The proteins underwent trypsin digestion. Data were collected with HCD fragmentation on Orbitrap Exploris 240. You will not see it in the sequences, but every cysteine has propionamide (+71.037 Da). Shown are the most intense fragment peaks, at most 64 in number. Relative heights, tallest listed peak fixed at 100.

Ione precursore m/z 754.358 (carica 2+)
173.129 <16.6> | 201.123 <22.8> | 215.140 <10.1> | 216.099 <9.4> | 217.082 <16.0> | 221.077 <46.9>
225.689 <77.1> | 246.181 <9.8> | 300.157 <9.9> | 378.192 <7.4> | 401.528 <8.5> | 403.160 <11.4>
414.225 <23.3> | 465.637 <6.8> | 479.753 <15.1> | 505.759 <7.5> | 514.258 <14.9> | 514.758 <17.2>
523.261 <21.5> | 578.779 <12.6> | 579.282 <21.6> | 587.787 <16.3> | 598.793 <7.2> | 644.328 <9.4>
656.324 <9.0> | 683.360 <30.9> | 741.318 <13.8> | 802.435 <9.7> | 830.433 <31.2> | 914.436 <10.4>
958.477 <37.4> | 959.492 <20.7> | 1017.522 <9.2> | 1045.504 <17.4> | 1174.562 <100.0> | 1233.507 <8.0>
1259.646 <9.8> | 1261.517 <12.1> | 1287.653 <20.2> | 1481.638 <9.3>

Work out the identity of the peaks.
y2+ = 221.077, b3+ = 414.225, b6+ = 683.360, b7+ = 830.433, b8+ = 958.477, b8++ = 479.753, b9+ = 1045.504, b9++ = 523.261, b10+ = 1174.562, b10++ = 587.787, b11+ = 1287.653, b11++ = 644.328, b9-H2O++ = 514.258, b9-NH3++ = 514.758, b10-H2O++ = 578.779, b10-NH3++ = 579.282, a7+ = 802.435, a9+ = 1017.522, a11+ = 1259.646, internal LS-CO = 173.129, internal LS = 201.123, internal QS = 216.099, internal SE = 217.082

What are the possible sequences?
1. AWRPTAFQSELSD: 99%

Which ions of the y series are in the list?
y2.

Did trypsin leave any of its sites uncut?
No site was missed.

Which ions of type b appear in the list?
b3, b6, b7, b8, b9, b10 and b11.